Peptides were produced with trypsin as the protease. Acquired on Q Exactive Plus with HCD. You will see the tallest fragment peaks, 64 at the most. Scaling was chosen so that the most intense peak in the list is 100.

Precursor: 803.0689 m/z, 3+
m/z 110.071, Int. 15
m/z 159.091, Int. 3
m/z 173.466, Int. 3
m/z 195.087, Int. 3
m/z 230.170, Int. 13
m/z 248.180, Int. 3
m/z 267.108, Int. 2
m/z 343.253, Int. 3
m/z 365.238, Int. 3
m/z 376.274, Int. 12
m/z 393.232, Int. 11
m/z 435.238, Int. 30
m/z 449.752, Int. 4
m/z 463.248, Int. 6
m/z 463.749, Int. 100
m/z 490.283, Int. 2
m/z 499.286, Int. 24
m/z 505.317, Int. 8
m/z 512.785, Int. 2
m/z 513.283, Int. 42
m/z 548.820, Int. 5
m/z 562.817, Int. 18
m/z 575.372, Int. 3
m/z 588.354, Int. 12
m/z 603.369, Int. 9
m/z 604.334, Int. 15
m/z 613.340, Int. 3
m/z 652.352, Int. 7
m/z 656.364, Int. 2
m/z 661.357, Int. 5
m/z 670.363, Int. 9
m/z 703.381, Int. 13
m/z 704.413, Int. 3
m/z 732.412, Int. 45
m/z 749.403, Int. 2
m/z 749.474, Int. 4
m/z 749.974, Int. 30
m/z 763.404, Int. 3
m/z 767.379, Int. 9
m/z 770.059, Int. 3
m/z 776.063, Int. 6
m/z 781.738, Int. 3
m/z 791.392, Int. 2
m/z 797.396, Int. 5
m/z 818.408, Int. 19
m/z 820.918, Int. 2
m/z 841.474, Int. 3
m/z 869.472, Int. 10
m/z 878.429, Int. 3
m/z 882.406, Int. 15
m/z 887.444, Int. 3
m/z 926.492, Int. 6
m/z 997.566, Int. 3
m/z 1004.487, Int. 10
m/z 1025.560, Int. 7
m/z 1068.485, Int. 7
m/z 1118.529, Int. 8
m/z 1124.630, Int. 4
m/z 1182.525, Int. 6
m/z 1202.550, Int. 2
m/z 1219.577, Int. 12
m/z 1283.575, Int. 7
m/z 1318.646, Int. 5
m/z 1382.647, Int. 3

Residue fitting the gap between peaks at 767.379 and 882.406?
The gap is 115.027, which matches aspartate (D), residue mass 115.027.

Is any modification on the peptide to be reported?
Yes, list a TMT 6/10/11-plex tag on the N-terminus, oxidation on M14 and a TMT 6/10/11-plex tag on K16.

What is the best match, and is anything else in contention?
[TMT6plex]-YPIEHGVVTNWDDM[Oxidation]EK[TMT6plex] (confidence 99%)

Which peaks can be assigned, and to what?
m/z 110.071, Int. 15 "imm(H)"
m/z 159.091, Int. 3 "imm(W)"
m/z 173.466, Int. 3 "?"
m/z 195.087, Int. 3 "int HG"
m/z 230.170, Int. 13 "tag ion"
m/z 248.180, Int. 3 "?"
m/z 267.108, Int. 2 "int EH"
m/z 343.253, Int. 3 "?"
m/z 365.238, Int. 3 "a1"
m/z 376.274, Int. 12 "y1"
m/z 393.232, Int. 11 "b1"
m/z 435.238, Int. 30 "b5 2+"
m/z 449.752, Int. 4 "?"
m/z 463.248, Int. 6 "?"
m/z 463.749, Int. 100 "b6 2+"
m/z 490.283, Int. 2 "b2"
m/z 499.286, Int. 24 "?"
m/z 505.317, Int. 8 "y2"
m/z 512.785, Int. 2 "?"
m/z 513.283, Int. 42 "b7 2+"
m/z 548.820, Int. 5 "?"
m/z 562.817, Int. 18 "b8 2+"
m/z 575.372, Int. 3 "a3"
m/z 588.354, Int. 12 "y3-CH4SO"
m/z 603.369, Int. 9 "b3"
m/z 604.334, Int. 15 "b9-H2O 2+"
m/z 613.340, Int. 3 "b9 2+"
m/z 652.352, Int. 7 "y3"
m/z 656.364, Int. 2 "?"
m/z 661.357, Int. 5 "b10-H2O 2+"
m/z 670.363, Int. 9 "b10 2+"
m/z 703.381, Int. 13 "y4-CH4SO"
m/z 704.413, Int. 3 "a4"
m/z 732.412, Int. 45 "b4"
m/z 749.403, Int. 2 "?"
m/z 749.474, Int. 4 "?"
m/z 749.974, Int. 30 "?"
m/z 763.404, Int. 3 "b11 2+"
m/z 767.379, Int. 9 "y4"
m/z 770.059, Int. 3 "?"
m/z 776.063, Int. 6 "?"
m/z 781.738, Int. 3 "precursor-CH4SO 3+"
m/z 791.392, Int. 2 "?"
m/z 797.396, Int. 5 "precursor-NH3 3+"
m/z 818.408, Int. 19 "y5-CH4SO"
m/z 820.918, Int. 2 "b12 2+"
m/z 841.474, Int. 3 "a5"
m/z 869.472, Int. 10 "b5"
m/z 878.429, Int. 3 "b13 2+"
m/z 882.406, Int. 15 "y5"
m/z 887.444, Int. 3 "?"
m/z 926.492, Int. 6 "b6"
m/z 997.566, Int. 3 "a7"
m/z 1004.487, Int. 10 "y6-CH4SO"
m/z 1025.560, Int. 7 "b7"
m/z 1068.485, Int. 7 "y6"
m/z 1118.529, Int. 8 "y7-CH4SO"
m/z 1124.630, Int. 4 "b8"
m/z 1182.525, Int. 6 "y7"
m/z 1202.550, Int. 2 "?"
m/z 1219.577, Int. 12 "y8-CH4SO"
m/z 1283.575, Int. 7 "y8"
m/z 1318.646, Int. 5 "y9-CH4SO"
m/z 1382.647, Int. 3 "y9"